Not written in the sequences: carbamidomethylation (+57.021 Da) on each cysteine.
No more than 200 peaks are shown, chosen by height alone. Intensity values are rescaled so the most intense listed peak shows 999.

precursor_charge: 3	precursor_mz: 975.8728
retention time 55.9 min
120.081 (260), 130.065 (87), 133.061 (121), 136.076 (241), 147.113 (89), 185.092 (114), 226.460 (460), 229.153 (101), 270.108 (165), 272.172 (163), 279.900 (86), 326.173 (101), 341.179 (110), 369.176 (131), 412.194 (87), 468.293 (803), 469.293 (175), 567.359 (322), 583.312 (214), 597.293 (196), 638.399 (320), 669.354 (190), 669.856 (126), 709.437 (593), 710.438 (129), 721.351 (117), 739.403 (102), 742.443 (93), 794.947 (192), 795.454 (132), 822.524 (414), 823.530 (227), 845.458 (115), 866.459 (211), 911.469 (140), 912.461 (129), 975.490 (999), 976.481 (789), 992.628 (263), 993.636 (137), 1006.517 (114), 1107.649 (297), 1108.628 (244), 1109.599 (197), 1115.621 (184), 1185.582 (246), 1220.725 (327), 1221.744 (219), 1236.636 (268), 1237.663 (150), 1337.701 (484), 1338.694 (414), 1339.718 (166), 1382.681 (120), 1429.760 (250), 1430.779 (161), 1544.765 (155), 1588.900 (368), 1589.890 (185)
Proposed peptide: IALRPDAELEGATPDGVLDGILAAVPVPR (90%)
Modified residues: none; Error: -0.2 ppm; Explained intensity: 52%; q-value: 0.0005; Measured neutral mass: 2924.597 Da; Stretches of unproven order: I1-E8, L9-G11, P14-V17, G20-I21, P26-V27, P28-R29
Identified fragments:
int(PDG)	270.108
y2	272.172
int(PDGV)	369.176
y4	468.293
y4 iso1	469.293
y5	567.359
b11++	583.312
y6	638.399
b13++	669.354
b13++ iso1	669.856
y7	709.437
y7 iso1	710.438
y16++	794.947
y16++ iso1	795.454
y8	822.524
y8 iso1	823.530
b8	866.459
y10	992.628
y10 iso1	993.636
y11	1107.649
y12	1220.725
b12	1236.636
b13	1337.701
b13 iso1	1338.694
y16	1588.900
y16 iso1	1589.890

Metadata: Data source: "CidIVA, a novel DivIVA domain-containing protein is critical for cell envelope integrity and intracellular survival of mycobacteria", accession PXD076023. The sample: organism: Mycobacterium smegmatis; material: cell lysate immunoprecipitate; treatment: anti-FLAG pull-down; time: 12 h growth. Cleaved with trypsin. Instrument = orbitrap; fragmentation = HCD.